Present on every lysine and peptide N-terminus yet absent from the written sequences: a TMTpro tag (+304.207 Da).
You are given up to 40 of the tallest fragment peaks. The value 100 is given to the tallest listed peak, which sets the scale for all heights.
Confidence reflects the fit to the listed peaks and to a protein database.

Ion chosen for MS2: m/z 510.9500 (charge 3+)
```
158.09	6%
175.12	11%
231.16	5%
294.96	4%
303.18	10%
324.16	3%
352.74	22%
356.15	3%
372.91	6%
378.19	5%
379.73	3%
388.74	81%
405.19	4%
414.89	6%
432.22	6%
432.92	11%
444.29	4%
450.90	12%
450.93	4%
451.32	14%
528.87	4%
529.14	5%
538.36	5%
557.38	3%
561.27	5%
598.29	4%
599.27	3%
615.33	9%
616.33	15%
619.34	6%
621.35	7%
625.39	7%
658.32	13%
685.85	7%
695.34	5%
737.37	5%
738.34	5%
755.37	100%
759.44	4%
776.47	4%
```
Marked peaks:
m/z 175.12: y1 +R
m/z 303.18: y3 +AG
m/z 432.22: y4 +E
m/z 561.27: y5 +E
m/z 658.32: y6 +P
m/z 755.37: y7 +P
m/z 378.19: y7^2+
m/z 231.16: b1^2+ +R
m/z 776.47: b4 +LSD
m/z 388.74: b4^2+
m/z 158.09: y1-NH3
m/z 737.37: y7-H2O
m/z 738.34: y7-NH3
m/z 557.38: b2-NH3
m/z 759.44: b4-NH3
m/z 379.73: b4-H2O^2+
m/z 324.16: int(PPE)
m/z 356.15: int(PEE)
Putative peptide: RLSDPPEEAGR
Probability: 99%
Runners-up: none close
Elemental formula: C58[13C]7H108N18[15N]2O22
Calculated monoisotopic mass: 1529.8123 Da
Backbone bonds with an ion: 7 of 10
From protein: COX assembly mitochondrial protein 2 homolog (Cmc2, Q8K199)
Location: 69-79
Neutral mass: 1529.828 Da

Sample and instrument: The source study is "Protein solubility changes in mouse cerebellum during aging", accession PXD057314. The sample originates from Mus musculus. Recorded for this sample: run type: fraction series; material: cerebellum; fraction: 42. The digest was prepared with trypsin. Instrument: Orbitrap Exploris 480, HCD.